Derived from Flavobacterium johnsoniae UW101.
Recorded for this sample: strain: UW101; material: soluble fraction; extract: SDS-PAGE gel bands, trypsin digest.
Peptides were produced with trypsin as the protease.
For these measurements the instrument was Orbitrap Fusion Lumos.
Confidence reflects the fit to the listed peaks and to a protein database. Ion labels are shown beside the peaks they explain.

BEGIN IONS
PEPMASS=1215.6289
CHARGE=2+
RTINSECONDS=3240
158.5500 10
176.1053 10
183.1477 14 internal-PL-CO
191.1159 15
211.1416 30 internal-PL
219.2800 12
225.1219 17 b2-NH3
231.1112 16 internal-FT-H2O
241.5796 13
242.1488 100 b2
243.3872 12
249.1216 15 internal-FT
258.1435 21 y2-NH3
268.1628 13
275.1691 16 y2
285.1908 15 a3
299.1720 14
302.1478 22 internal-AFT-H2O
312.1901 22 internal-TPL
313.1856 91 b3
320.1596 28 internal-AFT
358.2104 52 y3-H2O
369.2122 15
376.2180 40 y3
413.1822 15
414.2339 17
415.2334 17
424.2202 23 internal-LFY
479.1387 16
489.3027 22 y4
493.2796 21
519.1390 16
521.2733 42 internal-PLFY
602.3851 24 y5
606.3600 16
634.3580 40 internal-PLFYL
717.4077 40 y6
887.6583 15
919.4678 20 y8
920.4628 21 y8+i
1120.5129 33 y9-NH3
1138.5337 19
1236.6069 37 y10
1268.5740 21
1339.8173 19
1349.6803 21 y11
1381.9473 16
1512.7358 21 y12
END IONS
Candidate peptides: {"LQAFTPLFYLVW(+31.99)SDDLLTQK": "strong"}
Calculated mass: 2429.2519 Da
Error: -3.5 ppm
Share of listed intensity explained: 72%
Backbone bonds with an ion: 11 of 19
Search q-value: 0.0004
Protein match: acyl-CoA oxidase (Fjoh_3394, A5FEF7)
Protein's organism: Flavobacterium johnsoniae
Stretches of unproven order: L1-Q2, F4-F8, V11-W12, S13-D14, Q19-K20